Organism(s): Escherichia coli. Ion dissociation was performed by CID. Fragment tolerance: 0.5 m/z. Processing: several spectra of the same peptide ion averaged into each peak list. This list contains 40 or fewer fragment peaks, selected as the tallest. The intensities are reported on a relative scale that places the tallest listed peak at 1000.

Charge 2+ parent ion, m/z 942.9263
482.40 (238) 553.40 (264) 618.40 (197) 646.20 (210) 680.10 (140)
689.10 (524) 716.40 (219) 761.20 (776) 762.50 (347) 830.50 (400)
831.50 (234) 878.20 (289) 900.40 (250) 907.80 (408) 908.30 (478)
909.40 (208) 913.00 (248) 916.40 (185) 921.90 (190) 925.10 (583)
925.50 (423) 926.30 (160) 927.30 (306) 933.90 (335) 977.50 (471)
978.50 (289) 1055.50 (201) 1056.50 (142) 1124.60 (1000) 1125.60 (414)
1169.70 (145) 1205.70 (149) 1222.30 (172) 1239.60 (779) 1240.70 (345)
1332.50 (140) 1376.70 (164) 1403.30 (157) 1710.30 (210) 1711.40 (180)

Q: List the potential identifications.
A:
1) Q[-17.0265]SYFHDFFNYAGIHR, high, 99%

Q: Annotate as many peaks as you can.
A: 482.40 [y4], 553.40 [y5], 618.40 [a5], 646.20 [b5], 680.10 [y11-H2O^2], 689.10 [y11^2], 716.40 [y6], 761.20 [b6], 762.50 [y12^2], 830.50 [y7], 831.50 [y7 M+1], 908.30 [b7], 909.40 [b7 M+1], 933.90 [prec-H2O^2], 977.50 [y8], 978.50 [y8 M+1], 1055.50 [b8], 1056.50 [b8 M+1], 1124.60 [y9], 1125.60 [y9 M+1], 1169.70 [b9], 1239.60 [y10], 1240.70 [y10 M+1], 1332.50 [b10], 1376.70 [y11]

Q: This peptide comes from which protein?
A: Beta-glucuronidase (uidA, P05804), residues 158 to 172.

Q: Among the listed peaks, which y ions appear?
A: y4, y5, y6, y7, y8, y9, y10, y11 and y12.

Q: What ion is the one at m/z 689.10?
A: The annotation at m/z 689.10 is y11^2, which stands for the last 11 residues (HDFFNYAGIHR), charge 2+.